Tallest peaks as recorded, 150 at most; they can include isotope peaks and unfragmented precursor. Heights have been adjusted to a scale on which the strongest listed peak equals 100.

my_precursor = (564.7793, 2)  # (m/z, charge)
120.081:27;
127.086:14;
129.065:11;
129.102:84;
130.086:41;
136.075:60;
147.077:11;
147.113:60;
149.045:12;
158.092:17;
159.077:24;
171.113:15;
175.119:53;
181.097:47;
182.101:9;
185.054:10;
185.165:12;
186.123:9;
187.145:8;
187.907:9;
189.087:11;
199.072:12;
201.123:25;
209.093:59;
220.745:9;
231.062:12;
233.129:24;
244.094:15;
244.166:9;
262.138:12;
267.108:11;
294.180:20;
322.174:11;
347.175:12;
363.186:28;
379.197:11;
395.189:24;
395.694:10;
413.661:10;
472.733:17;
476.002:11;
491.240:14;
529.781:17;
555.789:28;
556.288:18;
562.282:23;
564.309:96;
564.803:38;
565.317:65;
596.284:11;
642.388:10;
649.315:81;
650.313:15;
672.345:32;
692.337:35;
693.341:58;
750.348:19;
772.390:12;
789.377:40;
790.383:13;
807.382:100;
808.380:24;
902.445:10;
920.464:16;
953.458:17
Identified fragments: 147.11 -> y1; 262.14 -> y2; 363.19 -> y3; 491.24 -> y4; 562.28 -> y5; 649.32 -> y6; 807.38 -> y8; 920.46 -> y9; 209.09 -> b2; 322.17 -> b3; 379.20 -> b4; 129.10 -> y1-H2O; 130.09 -> y1-NH3; 789.38 -> y8-H2O; 395.19 -> y8-H2O^2; 902.45 -> y9-H2O; 181.10 -> a2; 294.18 -> a3; 159.08 -> internal-GT; 171.11 -> internal-IG; 189.09 -> internal-TS; 182.10 -> a2 iso1; 395.69 -> y8-H2O^2 iso1; 650.31 -> y6 iso1; 790.38 -> y8-H2O iso1; 808.38 -> y8 iso1
Best match: (-17.03)-QPIGTSAQTDK
Match probability: 0.99
Modifications: cyclisation to pyroglutamate on the N-terminus
Elemental formula: C47H77N13O19
Calculated monoisotopic mass: 1127.5459 Da
Intensity explained: 48%
Bond coverage: 9 of 10
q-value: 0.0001
From protein: Aquaporin PIP1-3 (PIP1-3, Q08733)
Position in protein: 19-29
Protein's organism: Arabidopsis thaliana
Precursor neutral mass: 1127.544 Da
Stretches of unproven order: Q1-P2

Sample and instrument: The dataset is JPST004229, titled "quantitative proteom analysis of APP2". Organism(s): Arabidopsis thaliana. The study examines how Rubisco large subunit (RbcL) in Arabidopsis is processed at its N-terminus by chloroplast aminopeptidases (MetAP1C, AMPP2) and the acetyltransferase GNAT7. It asks how disrupting this pathway affects Rubisco assembly, stimulation and stability. This dataset is a quantitative proteome analysis related to AMPP2. Protease for the digest: trypsin. Instrument used: Orbitrap Exploris 480. Fragmentation used: HCD.